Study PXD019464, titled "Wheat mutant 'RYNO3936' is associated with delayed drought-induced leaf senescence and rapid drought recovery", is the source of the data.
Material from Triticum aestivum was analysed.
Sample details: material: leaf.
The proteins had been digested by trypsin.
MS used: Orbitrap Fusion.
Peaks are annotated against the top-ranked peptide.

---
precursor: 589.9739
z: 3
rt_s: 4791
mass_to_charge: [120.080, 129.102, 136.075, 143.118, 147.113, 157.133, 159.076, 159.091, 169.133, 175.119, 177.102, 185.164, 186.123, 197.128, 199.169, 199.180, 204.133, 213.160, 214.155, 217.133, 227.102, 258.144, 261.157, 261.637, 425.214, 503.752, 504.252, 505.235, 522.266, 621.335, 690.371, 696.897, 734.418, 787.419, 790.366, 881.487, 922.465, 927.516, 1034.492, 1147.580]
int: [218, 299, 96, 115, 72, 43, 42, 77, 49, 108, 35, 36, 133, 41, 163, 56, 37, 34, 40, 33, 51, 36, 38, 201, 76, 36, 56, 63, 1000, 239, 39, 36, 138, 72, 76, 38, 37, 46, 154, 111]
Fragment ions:
175.119  y1+
425.214  y3+
522.266  y4+
261.637  y4++
621.335  y5+
734.418  y6+
881.487  y7+
186.123  b2+
790.366  b8+
1034.492  b10+
1147.580  b11+
504.252  y4-H2O+
505.235  y4-NH3+
169.133  internal-VP-CO
185.164  internal-LV-CO
197.128  internal-VP
213.160  internal-LV
227.102  internal-PE
261.157  internal-FL
120.080  immonium F
136.075  immonium Y
Best hit: GKPESFSGPFLVPSYR
Estimated probability: 0.99
Mods: none
Formula: C83H122N20O23
Monoisotopic mass: 1766.8992 Da
Share of listed intensity explained: 69%
Bonds covered: 8 of 15
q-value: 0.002
Termini: one end was not made by the enzyme